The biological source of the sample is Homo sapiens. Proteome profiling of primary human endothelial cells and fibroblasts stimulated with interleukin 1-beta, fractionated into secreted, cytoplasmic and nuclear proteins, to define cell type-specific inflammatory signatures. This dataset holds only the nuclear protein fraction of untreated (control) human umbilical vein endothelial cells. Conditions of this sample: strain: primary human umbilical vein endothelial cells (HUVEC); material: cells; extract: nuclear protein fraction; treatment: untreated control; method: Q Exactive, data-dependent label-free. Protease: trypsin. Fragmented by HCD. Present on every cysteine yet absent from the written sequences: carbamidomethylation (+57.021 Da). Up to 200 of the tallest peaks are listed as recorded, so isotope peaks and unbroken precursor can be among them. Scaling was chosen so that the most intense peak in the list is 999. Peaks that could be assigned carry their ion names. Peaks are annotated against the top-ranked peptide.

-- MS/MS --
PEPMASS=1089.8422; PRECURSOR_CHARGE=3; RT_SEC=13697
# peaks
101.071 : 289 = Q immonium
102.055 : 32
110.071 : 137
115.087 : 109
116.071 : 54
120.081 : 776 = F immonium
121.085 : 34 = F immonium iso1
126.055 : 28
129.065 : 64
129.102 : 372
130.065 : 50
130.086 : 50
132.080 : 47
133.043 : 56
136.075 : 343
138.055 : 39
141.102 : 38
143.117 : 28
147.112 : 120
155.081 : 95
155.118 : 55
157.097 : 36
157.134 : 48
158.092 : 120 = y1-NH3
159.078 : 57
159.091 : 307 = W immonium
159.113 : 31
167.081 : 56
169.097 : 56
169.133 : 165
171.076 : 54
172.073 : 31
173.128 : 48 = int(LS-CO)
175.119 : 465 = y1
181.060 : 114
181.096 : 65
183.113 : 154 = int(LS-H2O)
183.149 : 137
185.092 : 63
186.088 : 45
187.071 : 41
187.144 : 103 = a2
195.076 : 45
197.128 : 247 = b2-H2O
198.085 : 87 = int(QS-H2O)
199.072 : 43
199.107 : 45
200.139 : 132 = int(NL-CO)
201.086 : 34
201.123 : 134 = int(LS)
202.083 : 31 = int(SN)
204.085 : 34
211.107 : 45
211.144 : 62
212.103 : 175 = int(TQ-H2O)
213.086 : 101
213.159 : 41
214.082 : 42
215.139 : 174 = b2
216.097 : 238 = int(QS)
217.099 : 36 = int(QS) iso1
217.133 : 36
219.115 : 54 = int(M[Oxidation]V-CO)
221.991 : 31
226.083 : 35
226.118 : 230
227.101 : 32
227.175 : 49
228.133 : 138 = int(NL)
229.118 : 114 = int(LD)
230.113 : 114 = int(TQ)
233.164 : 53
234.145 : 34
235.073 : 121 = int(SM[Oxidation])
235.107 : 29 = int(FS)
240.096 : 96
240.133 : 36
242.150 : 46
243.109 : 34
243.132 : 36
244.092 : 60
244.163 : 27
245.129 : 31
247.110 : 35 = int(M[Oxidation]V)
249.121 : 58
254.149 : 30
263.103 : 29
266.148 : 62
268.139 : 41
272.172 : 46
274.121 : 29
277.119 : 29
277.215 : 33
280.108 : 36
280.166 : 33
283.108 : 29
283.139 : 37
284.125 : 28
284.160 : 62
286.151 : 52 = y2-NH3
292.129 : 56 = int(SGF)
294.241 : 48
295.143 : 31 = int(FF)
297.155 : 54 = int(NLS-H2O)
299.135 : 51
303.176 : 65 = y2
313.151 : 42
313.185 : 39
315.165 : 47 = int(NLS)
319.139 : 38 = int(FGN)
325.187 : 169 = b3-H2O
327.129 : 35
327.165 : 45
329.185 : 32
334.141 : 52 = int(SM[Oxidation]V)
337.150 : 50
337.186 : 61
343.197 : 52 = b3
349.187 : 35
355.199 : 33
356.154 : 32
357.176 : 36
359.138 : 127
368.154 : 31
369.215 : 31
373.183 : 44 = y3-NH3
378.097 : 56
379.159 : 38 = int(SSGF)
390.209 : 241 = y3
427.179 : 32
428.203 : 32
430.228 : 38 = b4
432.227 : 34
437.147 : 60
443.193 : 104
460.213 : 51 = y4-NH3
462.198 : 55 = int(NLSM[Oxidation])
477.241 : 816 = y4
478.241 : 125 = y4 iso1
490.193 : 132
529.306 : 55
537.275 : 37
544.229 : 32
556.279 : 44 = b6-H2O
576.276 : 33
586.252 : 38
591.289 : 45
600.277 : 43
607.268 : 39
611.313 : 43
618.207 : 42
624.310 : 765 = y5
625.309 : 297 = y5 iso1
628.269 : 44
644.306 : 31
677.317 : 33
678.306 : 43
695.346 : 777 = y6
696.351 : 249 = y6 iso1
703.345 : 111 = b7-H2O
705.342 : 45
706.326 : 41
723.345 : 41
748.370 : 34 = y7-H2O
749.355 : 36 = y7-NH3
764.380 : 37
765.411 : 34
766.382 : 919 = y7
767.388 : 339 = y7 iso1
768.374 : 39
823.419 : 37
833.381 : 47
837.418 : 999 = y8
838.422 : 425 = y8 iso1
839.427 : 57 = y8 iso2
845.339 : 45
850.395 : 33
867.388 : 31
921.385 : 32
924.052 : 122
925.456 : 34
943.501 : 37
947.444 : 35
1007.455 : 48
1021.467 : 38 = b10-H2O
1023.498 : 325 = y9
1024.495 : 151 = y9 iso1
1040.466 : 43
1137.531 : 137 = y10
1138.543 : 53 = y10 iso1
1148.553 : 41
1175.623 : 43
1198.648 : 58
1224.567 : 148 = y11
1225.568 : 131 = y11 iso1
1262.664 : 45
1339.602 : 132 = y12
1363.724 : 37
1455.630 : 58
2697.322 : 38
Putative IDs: {"LTQSSGFFGNLSM[Oxidation]VTNLDDSNWAAAFSSQR": 0.90}
Modifications: oxidation on M13
Formula: C141H211N39O49S
Calculated monoisotopic mass: 3266.4939 Da
Matched intensity: 62%
Protein match: Nuclear pore complex protein Nup107 (NUP107, P57740)
Residues: 89-118
Protein's organism: Homo sapiens
Precursor neutral mass: 3266.505 Da
Order not shown by the fragments: L1-T2, S5-D18